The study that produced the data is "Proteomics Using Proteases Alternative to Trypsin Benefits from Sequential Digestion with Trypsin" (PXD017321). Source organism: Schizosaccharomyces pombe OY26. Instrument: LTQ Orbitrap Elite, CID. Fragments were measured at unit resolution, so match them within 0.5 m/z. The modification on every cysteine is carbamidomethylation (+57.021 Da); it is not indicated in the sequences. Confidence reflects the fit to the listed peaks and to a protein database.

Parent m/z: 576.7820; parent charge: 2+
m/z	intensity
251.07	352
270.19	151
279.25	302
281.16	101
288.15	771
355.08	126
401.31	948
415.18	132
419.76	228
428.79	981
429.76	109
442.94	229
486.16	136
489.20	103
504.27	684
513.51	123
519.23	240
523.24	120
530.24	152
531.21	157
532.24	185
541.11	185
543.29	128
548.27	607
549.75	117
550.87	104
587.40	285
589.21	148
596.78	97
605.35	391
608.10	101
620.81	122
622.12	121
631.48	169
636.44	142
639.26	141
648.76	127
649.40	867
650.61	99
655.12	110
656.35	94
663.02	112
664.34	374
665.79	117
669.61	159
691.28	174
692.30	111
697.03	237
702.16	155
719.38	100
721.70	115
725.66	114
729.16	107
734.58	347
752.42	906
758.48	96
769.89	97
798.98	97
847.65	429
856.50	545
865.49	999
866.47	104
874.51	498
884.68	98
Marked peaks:
288.15 y3 +PTA
401.31 y4 +L
548.27 y5 +F
649.40 y6 +T
874.51 y9 +PGA
279.25 b2 +DY
504.27 b5 +PGA
605.35 b6 +T
752.42 b7 +F
865.49 b8 +L
270.19 y3-H2O
415.18 b4-H2O
587.40 b6-H2O
251.07 a2
866.47 b8 13C
Suggested sequence: DYPGATFLPTA, high
Mods: none; Formula: C54H77N11O17; Error: -0.4 ppm; Share of listed intensity explained: 48%; Protein match: Multifunctional protein ura1 (ura1, Q09794); Location: 1720-1730; Measured neutral mass: 1151.549 Da; Residues the ladder does not order: D1-Y2, P3-A5, P9-A11